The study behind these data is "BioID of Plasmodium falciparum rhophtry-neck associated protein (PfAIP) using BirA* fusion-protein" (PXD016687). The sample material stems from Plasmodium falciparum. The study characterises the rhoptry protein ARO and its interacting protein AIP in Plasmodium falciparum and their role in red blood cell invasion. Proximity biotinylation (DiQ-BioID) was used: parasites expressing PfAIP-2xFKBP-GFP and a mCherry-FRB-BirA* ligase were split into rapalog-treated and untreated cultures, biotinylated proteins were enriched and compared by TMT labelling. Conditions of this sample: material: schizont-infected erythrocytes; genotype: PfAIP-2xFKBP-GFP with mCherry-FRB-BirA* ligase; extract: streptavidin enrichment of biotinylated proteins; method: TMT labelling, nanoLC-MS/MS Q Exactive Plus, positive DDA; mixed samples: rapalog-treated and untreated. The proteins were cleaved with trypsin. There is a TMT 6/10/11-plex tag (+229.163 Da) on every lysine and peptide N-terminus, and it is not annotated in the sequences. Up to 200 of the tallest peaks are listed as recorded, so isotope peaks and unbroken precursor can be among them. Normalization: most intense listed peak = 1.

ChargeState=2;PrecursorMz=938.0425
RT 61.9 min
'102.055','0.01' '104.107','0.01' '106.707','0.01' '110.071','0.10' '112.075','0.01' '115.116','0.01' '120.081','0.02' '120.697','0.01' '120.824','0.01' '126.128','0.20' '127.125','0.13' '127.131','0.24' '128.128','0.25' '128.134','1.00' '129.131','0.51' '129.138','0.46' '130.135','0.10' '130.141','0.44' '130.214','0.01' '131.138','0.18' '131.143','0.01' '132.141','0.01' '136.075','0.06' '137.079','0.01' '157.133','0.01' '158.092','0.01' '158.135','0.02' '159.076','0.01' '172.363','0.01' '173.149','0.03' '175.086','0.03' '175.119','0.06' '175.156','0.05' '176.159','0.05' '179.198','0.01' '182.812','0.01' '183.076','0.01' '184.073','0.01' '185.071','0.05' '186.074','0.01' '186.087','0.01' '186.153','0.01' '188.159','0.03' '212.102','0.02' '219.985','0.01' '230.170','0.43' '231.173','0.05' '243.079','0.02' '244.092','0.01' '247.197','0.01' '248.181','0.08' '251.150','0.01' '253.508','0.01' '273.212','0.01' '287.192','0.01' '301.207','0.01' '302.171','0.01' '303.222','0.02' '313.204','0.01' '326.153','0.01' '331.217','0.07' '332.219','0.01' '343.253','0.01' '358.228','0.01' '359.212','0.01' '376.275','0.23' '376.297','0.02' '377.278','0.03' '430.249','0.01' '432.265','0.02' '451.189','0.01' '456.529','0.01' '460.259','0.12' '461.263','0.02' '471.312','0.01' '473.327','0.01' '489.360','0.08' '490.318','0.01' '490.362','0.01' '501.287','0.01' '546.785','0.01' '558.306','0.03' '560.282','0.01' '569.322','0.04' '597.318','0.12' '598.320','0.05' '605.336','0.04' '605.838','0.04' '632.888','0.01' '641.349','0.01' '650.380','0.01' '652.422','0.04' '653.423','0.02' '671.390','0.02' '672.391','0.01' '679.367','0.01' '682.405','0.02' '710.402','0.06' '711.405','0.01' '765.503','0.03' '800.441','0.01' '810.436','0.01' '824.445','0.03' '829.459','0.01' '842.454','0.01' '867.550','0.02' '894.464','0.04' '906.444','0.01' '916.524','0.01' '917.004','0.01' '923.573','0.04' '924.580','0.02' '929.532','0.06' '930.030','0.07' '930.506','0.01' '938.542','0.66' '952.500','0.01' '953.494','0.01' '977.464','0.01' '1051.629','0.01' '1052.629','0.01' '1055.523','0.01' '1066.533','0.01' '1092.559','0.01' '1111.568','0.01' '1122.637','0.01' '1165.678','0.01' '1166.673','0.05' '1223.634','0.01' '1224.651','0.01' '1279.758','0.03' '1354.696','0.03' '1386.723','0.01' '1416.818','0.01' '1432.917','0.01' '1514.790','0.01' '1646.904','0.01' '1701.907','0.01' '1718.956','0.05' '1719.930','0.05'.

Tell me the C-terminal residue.
K, lysine.

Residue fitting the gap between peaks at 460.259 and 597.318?
The step is 137.059; histidine (H) has residue mass 137.059 and matches it.

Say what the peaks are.
ion	m/z
reporter ion	128.134
reporter ion	129.131
reporter ion	129.138
reporter ion	130.141
tag ion	230.170
reporter ion	128.128
reporter ion	127.131
y1	376.275
reporter ion	126.128
reporter ion	131.138
reporter ion	127.125
b3	597.318
b2	460.259
immonium H	110.071
reporter ion	130.135
y2	489.360
precursor-NH3 2+ isotope	930.030
b1	331.217
immonium Y	136.075
precursor-NH3 2+	929.532
b4	710.402
tag ion isotope	231.173
b3 isotope	598.320
a3	569.322
y3	652.422
y6	923.573
b5	824.445
y1 isotope	377.278
y4	765.503
y6 isotope	924.580
a2	432.265
y3 isotope	653.423
a1	303.222
a4	682.405
b2 isotope	461.263
y7 isotope	1052.629
b4 isotope	711.405
b6	952.500
b10	1386.723
y7	1051.629
b8-H2O 2+	546.785
reporter ion	131.143
y8	1165.678
internal-QG-CO	158.092
b8-H2O	1092.559
internal-HL	251.150
y2 isotope	490.362
reporter ion isotope	132.141
internal-GT	159.076
immonium Y isotope	137.079
internal-QG	186.087
b1 isotope	332.219
immonium E	102.055

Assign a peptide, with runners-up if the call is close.
TEHLNQGTLYLK
Match probability: 0.99
Other candidates: -